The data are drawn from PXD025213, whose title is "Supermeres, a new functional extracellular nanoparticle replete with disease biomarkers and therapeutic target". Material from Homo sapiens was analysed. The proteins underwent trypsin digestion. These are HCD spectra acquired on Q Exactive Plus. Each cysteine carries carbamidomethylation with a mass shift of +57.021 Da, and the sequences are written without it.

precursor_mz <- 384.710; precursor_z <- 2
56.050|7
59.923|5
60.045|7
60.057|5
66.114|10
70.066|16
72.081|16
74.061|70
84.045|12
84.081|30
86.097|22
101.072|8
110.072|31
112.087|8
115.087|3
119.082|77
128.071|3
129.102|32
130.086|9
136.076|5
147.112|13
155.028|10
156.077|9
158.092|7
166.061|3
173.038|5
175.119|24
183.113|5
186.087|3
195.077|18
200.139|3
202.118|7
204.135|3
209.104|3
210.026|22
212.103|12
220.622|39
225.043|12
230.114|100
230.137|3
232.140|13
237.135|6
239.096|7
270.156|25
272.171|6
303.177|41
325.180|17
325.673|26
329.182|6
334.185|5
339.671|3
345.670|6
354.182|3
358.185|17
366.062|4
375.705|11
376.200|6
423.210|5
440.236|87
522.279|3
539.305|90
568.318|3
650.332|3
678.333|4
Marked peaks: y1 +R 175.119; y2 +G 232.140; y3 +A 303.177; y4 +H 440.236; y4++ 220.622; y5 +V 539.305; y5++ 270.156; y6++ +Q 334.185; b2 +TQ 230.114; b3 +V 329.182; y1-NH3 158.092; y4-NH3 423.210; y5-NH3 522.279; y6-NH3 650.332; y6-NH3++ 325.673; b2-H2O 212.103; a1 74.061; a2 202.118; p-H2O++ 375.705; p-NH3++ 376.200; int HA 209.104; int VH 237.135; immonium V 72.081; immonium Q-NH3 84.045; immonium Q 101.072; immonium H 110.072; immonium R-NH3 112.087
Match: TQVHAGR
Certainty: high, 99%
Modifications: none; Intensity explained: 62%; Protein: Basement membrane-specific heparan sulfate proteoglycan core protein (HSPG2, P98160); Location: 1965-1971; Taxon: Homo sapiens; Neutral mass: 767.405 Da; Order not fixed by the main ion series: none